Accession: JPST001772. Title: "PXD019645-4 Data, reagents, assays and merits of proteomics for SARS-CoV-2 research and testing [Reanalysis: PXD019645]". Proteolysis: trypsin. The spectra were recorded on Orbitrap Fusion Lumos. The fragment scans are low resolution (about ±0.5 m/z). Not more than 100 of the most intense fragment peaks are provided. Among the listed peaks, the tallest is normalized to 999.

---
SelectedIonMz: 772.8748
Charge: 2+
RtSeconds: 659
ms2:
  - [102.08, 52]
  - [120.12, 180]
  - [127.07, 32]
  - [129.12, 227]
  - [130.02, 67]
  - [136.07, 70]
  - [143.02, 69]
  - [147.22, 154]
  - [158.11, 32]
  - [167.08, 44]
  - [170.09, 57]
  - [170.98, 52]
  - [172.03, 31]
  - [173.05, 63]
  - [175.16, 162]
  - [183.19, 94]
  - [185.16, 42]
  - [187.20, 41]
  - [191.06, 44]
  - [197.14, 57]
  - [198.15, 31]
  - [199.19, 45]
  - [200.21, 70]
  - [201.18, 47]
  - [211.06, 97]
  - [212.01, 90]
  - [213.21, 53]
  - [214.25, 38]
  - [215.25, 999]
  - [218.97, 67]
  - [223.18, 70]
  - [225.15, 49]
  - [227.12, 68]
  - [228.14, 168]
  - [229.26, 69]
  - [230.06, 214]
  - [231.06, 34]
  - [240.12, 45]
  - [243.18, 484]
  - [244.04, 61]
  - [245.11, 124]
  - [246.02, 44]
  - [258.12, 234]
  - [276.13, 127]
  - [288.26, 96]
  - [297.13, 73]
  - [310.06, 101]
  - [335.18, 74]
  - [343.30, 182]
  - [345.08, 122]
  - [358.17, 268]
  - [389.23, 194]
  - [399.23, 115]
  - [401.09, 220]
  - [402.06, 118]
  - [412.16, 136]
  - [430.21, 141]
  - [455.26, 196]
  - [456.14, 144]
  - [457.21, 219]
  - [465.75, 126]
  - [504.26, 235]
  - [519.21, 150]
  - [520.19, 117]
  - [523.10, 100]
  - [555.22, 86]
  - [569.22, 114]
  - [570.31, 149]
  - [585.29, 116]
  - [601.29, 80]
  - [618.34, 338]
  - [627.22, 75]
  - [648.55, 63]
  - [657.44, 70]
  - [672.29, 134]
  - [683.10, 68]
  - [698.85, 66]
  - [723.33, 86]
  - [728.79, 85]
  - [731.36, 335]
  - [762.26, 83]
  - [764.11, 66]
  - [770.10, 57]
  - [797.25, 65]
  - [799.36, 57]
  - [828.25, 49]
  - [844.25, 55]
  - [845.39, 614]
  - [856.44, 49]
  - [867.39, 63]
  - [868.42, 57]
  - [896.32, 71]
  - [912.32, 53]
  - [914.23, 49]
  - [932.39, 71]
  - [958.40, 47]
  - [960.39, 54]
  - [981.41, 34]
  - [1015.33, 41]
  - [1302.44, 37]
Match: LEDGDGINLNDIEK
Est. probability: 99%
Modified residues: none; Molecular formula: C64H105N17O27; Monoisotopic mass: 1543.7366 Da; Precursor mass error: -1.0 ppm; Matched intensity: 40%; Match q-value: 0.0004; Measured neutral mass: 1543.735 Da
Explained peaks: 147.22 -> y1, 276.13 -> y2, 389.23 -> y3, 504.26 -> y4, 618.34 -> y5, 731.36 -> y6, 845.39 -> y7, 243.18 -> b2, 358.17 -> b3, 129.12 -> y1-H2O, 258.12 -> y2-H2O, 601.29 -> y5-NH3, 225.15 -> b2-H2O, 569.22 -> b6-H2O, 797.25 -> b8-NH3, 215.25 -> a2, 672.29 -> a7